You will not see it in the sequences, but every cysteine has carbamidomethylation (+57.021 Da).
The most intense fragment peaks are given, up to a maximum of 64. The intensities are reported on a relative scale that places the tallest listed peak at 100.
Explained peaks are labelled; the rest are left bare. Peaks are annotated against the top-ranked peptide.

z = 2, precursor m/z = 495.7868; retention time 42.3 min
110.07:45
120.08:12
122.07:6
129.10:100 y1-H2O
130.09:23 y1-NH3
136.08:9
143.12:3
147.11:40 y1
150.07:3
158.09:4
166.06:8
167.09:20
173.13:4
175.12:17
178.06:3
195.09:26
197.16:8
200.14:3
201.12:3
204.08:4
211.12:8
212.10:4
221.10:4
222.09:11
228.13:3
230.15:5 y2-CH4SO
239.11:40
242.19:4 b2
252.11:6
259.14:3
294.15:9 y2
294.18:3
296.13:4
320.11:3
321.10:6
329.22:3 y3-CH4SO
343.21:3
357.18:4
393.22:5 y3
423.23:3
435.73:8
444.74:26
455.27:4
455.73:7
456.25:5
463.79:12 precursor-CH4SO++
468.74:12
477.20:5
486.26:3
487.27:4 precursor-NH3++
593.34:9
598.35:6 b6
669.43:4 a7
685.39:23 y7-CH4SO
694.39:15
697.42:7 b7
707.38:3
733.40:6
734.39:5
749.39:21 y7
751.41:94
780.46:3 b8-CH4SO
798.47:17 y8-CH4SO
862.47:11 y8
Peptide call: KLGGLEVM(ox)K (prob. 0.99)
Calculated mass: 989.5580 Da; Matched intensity: 38%; Cleavages seen: 5 of 8; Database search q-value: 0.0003
Further peaks fit a co-eluting peptide: THGTGLFTR (2+, m/z 495.26): y1 = 175.12, b2 = 239.11, b3 = 296.13, y3 = 423.23, y5 = 593.34, y6 = 694.39, y7 = 751.41

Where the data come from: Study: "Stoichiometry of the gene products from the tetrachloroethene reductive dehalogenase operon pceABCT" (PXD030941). The material is from Dehalobacter restrictus. Peptides were generated by digestion with trypsin. The mass spectrometer used was Orbitrap Exploris 480, with HCD as the fragmentation method.